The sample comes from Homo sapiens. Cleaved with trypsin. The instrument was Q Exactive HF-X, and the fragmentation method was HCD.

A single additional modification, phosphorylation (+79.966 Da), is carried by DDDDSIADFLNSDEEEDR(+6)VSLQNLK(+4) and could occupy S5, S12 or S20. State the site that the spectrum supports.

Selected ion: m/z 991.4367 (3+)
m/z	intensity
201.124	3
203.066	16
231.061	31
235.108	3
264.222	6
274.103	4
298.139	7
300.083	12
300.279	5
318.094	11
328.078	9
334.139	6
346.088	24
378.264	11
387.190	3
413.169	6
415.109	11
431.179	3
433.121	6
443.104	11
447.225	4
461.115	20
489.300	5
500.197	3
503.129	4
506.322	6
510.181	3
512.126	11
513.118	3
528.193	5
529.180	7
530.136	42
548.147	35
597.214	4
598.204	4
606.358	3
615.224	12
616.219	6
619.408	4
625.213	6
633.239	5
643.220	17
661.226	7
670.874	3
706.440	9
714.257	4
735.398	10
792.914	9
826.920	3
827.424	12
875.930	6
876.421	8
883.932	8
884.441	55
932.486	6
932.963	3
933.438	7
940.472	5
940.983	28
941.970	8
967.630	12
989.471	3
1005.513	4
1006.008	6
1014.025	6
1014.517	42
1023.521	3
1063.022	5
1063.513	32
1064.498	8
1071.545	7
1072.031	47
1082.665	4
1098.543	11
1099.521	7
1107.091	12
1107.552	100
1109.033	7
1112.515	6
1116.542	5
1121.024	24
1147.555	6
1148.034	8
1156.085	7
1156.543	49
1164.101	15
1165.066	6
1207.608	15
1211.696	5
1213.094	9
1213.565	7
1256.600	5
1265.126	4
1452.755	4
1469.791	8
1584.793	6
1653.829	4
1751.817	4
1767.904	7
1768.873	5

The observation of b5 at 548.147, y17++ at 1063.513 and y19++ at 1156.543 is consistent with S12 and inconsistent with S5. Looking at y6 at 706.440, y12++ at 735.398 and y8 at 967.630, the match is with S12, not with S20. The modified residue is S12: DDDDSIADFLNS(ph)DEEEDR(+6)VSLQNLK(+4).

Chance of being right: 0.99
Peaks accounted for: 201.124 is internal SI, 203.066 is a2, 231.061 is b2, 264.222 is y2, 318.094 is a3, 328.078 is b3-H2O, 334.139 is internal ADF, 346.088 is b3, 378.264 is y3, 387.190 is internal DSIA, 431.179 is internal DDSI, 433.121 is a4, 443.104 is b4-H2O, 447.225 is internal IADF, 461.115 is b4, 489.300 is y4-NH3, 506.322 is y4, 530.136 is b5-H2O, 548.147 is b5, 606.358 is y10++, 619.408 is y5, 633.239 is a6, 643.220 is b6-H2O, 661.226 is b6, 670.874 is y11++, 706.440 is y6, 714.257 is b7-H2O, 735.398 is y12++, 792.914 is y13++, 827.424 is y14-H3PO4++, 876.421 is y14++, 884.441 is y15-H3PO4++, 933.438 is y15++, 940.983 is y16-H3PO4++, 967.630 is y8, 1014.517 is y17-H3PO4++, 1063.513 is y17++, 1072.031 is y18-H3PO4++, 1082.665 is y9, 1107.552 is y19-H3PO4++, 1112.515 is y18-NH3++, 1121.024 is y18++, 1148.034 is y19-NH3++, 1156.543 is y19++, 1164.101 is y20-H3PO4++, 1207.608 is y21-H3PO4++, 1211.696 is y10, 1213.094 is y20++, 1256.600 is y21++, 1265.126 is y22-H3PO4++, 1452.755 is y12-NH3, 1469.791 is y12, 1584.793 is y13, 1653.829 is y14-H3PO4, 1751.817 is y14, 1767.904 is y15-H3PO4